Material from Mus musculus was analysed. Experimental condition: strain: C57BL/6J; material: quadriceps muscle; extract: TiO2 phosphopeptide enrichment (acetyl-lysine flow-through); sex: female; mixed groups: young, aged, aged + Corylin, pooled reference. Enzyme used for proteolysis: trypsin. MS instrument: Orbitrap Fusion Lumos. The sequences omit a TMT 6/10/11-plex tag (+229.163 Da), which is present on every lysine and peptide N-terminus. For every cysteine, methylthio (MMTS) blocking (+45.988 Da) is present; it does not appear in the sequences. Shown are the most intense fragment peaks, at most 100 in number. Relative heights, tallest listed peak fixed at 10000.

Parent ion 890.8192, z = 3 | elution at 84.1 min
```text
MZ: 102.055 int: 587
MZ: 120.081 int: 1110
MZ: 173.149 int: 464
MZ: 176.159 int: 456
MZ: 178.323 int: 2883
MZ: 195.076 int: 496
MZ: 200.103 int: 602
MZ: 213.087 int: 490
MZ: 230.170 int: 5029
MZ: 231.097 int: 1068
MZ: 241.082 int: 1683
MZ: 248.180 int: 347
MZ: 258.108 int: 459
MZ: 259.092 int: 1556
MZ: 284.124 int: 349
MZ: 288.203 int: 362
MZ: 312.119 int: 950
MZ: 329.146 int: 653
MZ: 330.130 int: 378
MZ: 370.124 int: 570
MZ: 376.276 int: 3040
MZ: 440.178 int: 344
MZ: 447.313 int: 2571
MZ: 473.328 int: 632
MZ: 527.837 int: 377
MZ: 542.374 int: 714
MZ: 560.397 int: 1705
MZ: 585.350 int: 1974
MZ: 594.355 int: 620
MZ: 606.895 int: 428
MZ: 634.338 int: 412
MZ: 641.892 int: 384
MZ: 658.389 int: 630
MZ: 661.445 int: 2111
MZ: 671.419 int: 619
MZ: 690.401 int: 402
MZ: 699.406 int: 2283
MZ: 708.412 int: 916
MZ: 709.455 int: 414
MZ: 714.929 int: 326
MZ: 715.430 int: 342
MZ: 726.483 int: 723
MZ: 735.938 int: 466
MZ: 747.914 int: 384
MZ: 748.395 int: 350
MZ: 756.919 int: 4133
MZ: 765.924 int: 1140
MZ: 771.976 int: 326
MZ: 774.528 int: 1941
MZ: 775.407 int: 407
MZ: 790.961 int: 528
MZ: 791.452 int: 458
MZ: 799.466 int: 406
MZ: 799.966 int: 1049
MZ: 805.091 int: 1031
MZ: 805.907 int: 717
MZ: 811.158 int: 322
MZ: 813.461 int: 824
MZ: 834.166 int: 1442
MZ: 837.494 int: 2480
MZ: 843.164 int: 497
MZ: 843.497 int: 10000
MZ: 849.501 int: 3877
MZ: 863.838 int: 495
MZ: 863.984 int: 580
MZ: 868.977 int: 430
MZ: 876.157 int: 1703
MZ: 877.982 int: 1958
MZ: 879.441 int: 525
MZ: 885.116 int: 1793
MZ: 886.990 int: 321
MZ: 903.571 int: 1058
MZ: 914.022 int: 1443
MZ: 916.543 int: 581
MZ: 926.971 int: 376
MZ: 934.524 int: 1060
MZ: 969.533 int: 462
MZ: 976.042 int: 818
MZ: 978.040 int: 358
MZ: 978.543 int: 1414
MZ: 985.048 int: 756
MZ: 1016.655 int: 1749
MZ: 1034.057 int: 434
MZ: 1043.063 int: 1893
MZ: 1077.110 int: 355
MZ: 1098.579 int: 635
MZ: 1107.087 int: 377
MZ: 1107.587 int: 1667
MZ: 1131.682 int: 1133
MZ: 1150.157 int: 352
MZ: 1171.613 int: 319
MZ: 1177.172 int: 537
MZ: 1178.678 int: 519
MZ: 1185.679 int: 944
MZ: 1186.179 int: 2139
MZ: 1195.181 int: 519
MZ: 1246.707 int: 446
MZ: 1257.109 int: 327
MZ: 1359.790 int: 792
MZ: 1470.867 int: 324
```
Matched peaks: 376.28 = y1 +K | 473.33 = y2 +P | 726.48 = y4 +PR | 542.37 = y5^2 +K | 606.90 = y6^2 +E | 671.42 = y7^2 +E | 1470.87 = y8 +E | 735.94 = y8^2 | 799.97 = y9^2 +Q | 849.50 = y10^2 +V | 914.02 = y11^2 +E | 978.54 = y12^2 +E | 1043.06 = y13^2 +E | 1107.59 = y14^2 +E | 1171.61 = y15^2 +Q | 709.46 = y4-NH3 | 790.96 = y9-H2O^2 | 791.45 = y9-NH3^2 | 969.53 = y12-H2O^2 | 1034.06 = y13-H2O^2 | 1098.58 = y14-H2O^2 | 102.06 = imm(E) | 230.17 = tag ion
Candidate: VQEEEEVQEEEKPRPK (prob. 99%)
Modified residues: only the fixed ones
Molecular formula: C107[13C]12H195N26[15N]3O39
Precursor mass error: -4.6 ppm
Share of listed intensity explained: 25%
Observed mass: 2669.436 Da
Residues whose order the peaks leave open: P13-R14